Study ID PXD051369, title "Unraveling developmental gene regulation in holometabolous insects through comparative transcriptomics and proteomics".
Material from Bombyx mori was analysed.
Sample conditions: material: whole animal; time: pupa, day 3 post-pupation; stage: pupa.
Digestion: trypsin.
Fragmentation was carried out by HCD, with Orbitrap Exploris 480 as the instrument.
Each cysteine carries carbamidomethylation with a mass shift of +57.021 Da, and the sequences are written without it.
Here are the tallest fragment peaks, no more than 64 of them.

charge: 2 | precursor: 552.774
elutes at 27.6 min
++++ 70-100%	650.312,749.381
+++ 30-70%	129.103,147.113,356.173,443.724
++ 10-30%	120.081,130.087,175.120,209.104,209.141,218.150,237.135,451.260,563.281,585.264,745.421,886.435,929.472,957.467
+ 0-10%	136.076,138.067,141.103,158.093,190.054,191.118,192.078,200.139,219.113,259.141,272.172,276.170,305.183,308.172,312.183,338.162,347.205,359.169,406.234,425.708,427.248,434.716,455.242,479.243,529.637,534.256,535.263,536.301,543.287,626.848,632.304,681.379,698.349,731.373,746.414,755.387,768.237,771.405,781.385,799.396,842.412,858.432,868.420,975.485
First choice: FAHVSSEATR
How sure: 0.99
Modified residues: none
Elemental formula: C47H73N15O16
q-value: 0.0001
Precursor neutral mass: 1103.533 Da
What each peak is: y(1) 175.12, y(2) 276.17, y(3) 347.21, y(5) 563.28, y(6) 650.31, y(7) 749.38, y(8) 886.44, y(8)^2+ 443.72, y(9)^2+ 479.24, b(2) 219.11, b(3) 356.17, b(4) 455.24, y(1)-NH3 158.09, y(2)-NH3 259.14, y(6)-H2O 632.30, y(7)-H2O 731.37, y(8)-H2O^2+ 434.72, b(3)-H2O 338.16, a(2) 191.12, a(4) 427.25, int. AH 209.10, int. HV-CO 209.14, int. HV 237.14, int. AHV 308.17, F immonium 120.08